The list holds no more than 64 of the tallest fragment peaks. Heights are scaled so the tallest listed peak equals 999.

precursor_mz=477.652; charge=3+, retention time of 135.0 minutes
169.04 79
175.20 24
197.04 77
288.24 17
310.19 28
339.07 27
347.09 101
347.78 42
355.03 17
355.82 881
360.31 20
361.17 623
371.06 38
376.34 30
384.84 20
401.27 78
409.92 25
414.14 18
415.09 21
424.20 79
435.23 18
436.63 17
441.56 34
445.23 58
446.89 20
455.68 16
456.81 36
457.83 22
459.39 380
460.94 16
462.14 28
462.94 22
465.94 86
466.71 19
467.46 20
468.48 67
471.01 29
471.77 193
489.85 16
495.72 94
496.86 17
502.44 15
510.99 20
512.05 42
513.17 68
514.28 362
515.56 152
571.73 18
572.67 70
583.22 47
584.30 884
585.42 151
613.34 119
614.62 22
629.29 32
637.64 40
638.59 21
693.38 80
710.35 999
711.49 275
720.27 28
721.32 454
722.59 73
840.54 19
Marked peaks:
y1 +R	175.20
y3 +LL	401.27
y4 +L	514.28
y5 +V	613.34
y6 +P	710.35
y6^2+	355.82
y7^2+ +H	424.20
b3 +[TMT6plex]-LAV	513.17
b4 +A	584.30
b5 +H	721.32
b5^2+	361.17
b6^2+ +P	409.92
b7^2+ +V	459.39
b8^2+ +L	515.56
y6-NH3^2+ or y6-H2O^2+	347.09
precursor-H2O^3+	471.77
b4 isotope	585.42
y6 isotope	711.49
Proposed peptide: [TMT6plex]-LAVAHPVLLLR
P(correct): 0.99
Other possibilities: nothing close
Modifications: a TMT 6/10/11-plex tag on the N-terminus | Formula: C65[13C]4H120N17[15N]O14 | Theoretical neutral mass: 1429.9336 Da | Explained intensity: 79% | Bonds covered: 7 of 10 | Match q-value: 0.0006 | Protein match: Integrator complex subunit 1 (Ints1, Q6P4S8) | Taxon: Mus musculus

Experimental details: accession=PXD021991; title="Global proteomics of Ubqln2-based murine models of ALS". Organisms in this study: Homo sapiens and Mus musculus. Sample details: material: hippocampus; tmt channels: Ubqln2 knockout and wild type littermates mixed; method: TMT10-plex SPS-MS3, Orbitrap Fusion; fraction: 11. Cleavage enzyme: trypsin. Tandem mass spectra were obtained by CID. The fragment scans are low resolution (about ±0.5 m/z).